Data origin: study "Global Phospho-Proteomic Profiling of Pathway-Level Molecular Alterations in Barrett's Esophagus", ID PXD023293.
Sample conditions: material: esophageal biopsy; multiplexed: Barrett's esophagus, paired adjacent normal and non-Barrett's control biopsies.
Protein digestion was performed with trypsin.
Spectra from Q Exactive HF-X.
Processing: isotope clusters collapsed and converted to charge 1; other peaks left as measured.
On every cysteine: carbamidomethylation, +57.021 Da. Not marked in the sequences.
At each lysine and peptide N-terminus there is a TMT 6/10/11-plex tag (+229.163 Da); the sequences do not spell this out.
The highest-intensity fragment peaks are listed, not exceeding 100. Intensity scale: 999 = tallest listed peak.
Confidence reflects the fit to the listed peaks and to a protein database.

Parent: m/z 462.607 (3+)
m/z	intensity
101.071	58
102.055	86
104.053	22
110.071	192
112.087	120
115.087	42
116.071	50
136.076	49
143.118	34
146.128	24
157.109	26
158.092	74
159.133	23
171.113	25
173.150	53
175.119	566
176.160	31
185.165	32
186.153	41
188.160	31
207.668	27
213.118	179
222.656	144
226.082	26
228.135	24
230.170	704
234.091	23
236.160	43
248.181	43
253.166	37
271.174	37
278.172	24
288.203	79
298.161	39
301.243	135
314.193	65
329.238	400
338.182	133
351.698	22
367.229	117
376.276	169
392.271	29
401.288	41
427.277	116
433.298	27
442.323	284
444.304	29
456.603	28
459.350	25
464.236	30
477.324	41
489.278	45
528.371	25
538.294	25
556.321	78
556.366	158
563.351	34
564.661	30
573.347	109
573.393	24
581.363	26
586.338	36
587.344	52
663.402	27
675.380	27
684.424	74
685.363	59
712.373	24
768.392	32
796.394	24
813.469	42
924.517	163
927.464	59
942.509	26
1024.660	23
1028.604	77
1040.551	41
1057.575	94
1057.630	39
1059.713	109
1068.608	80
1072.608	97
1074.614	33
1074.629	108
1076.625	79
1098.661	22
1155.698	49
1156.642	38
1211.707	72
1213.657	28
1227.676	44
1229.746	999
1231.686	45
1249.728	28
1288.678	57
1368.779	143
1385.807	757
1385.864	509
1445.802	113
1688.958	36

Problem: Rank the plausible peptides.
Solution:
- VINQEELRR (almost certain, 99%)

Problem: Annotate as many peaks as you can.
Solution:
ion	m/z
Imm-Q	101.071
Imm-E	102.055
Imm-R-NH3	112.087
y1-H2O	157.109
y1-NH3	158.092
y1	175.119
y3²⁺	222.656
cleaved tag	230.170
y4-H2O²⁺	278.172
a1	301.243
y2-NH3	314.193
b1	329.238
y5²⁺	351.698
y3-NH3	427.277
b2	442.323
y3	444.304
precursor-H2O³⁺	456.603
y7-NH3²⁺	464.236
a3	528.371
y4-NH3	556.321
b3	556.366
y4	573.347
b4	684.424
y5-NH3	685.363
b5	813.469
y7-NH3	927.464
b6	942.509
y8-NH3	1040.551
y8	1057.575
precursor	1385.807

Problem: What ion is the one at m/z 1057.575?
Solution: m/z 1057.575 is due to y8, that is, the last 8 residues (INQEELRR), charge 1+.

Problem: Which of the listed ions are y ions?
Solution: y1, y3, y4, y5 and y8.

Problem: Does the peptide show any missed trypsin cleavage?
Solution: 1, after R8.